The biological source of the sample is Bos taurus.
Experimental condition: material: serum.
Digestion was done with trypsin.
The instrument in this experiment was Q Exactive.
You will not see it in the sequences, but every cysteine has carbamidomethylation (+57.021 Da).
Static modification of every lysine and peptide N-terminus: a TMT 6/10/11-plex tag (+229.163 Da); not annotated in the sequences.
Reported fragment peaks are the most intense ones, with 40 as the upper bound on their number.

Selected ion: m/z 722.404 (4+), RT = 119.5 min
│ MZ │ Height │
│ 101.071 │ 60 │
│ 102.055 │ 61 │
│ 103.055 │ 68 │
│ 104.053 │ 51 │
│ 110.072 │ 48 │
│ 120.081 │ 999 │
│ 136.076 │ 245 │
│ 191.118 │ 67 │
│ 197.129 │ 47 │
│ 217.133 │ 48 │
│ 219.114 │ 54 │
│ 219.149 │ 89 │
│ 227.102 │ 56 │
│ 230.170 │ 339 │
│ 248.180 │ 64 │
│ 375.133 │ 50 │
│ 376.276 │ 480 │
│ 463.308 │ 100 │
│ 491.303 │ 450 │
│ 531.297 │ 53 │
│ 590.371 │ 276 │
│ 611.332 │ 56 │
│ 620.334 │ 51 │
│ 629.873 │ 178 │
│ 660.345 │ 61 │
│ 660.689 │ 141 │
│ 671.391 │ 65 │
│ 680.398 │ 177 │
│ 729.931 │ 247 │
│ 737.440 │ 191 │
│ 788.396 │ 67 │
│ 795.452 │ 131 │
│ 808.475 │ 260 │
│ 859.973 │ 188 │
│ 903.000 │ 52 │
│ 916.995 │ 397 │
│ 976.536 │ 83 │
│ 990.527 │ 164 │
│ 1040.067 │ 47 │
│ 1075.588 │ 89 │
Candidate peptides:
1. ATEEQLKTVMENFVAFVDK | near certain
Chemical formula: C122[13C]12H215N26[15N]3O38S; Matched intensity: 82%; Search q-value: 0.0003; Protein match: Albumin (ALB, P02769); Location: 562-580; Measured neutral mass: 2885.587 Da; Residues whose order the peaks leave open: A1-E3, L6-K7
Assigned peaks: 101.07 is imm. Q, 102.06 is imm. E, 104.05 is imm. M, 120.08 is imm. F, 191.12 is int(AF-CO), 219.11 is int(AF), 230.17 is cleaved tag, 375.13 is int(MEN), 376.28 is y1, 491.30 is y2, 531.30 is b3, 590.37 is y3, 629.87 is b7(2+), 660.35 is b4, 671.39 is b8-H2O(2+), 680.40 is b8(2+), 729.93 is b9(2+), 737.44 is y4, 788.40 is b5, 795.45 is b10(2+), 808.48 is y5, 859.97 is b11(2+), 917.00 is b12(2+), 990.53 is b13(2+), 1040.07 is b14(2+), 1075.59 is b15(2+)